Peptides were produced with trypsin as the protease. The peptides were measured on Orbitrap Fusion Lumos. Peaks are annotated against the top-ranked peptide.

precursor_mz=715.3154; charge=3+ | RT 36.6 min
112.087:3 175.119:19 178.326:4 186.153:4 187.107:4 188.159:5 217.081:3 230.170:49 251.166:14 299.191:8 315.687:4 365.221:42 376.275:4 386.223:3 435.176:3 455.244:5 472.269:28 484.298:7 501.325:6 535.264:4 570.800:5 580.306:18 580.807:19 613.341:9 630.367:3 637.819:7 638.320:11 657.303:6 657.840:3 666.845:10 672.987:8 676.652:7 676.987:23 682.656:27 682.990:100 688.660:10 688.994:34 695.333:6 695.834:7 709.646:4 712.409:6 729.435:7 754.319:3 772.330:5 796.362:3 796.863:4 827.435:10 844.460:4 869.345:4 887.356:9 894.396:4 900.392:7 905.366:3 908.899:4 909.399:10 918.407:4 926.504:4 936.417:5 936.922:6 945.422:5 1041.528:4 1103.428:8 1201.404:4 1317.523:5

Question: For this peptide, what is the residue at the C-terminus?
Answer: Arginine, i.e. R.

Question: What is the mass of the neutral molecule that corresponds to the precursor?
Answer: 2142.924 Da, which is the difference m/z − 1.00728 multiplied by 3.

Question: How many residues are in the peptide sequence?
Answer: It contains 17 residues.

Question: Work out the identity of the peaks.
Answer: 175.119 y1, 501.325 y4, 251.166 y4++, 630.367 y5, 315.687 y5++, 729.435 y6, 365.221 y6++, 844.460 y7, 472.269 y8++, 580.306 y10++, 637.819 y11++, 695.333 y12++, 796.362 y14++, 484.298 y4-NH3, 613.341 y5-NH3, 712.409 y6-NH3, 827.435 y7-NH3, 926.504 y8-NH3, 1041.528 y9-NH3, 709.646 parent-NH3+++, 112.087 immonium R-NH3, 230.170 tag ion, 580.807 y10++ 13C, 638.320 y11++ 13C, 695.834 y12++ 13C, 796.863 y14++ 13C

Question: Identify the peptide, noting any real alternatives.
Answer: [TMT6plex]-C[Methylthio]SSSDDDTDVDVEGLRR
Probability: 99%

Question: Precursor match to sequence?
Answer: Calculation gives m/z 715.3193, hence an error of -5.4 ppm.

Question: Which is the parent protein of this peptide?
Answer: Pre-B-cell leukemia transcription factor-interacting protein 1 (Pbxip1, Q3TVI8), residues 141 to 157.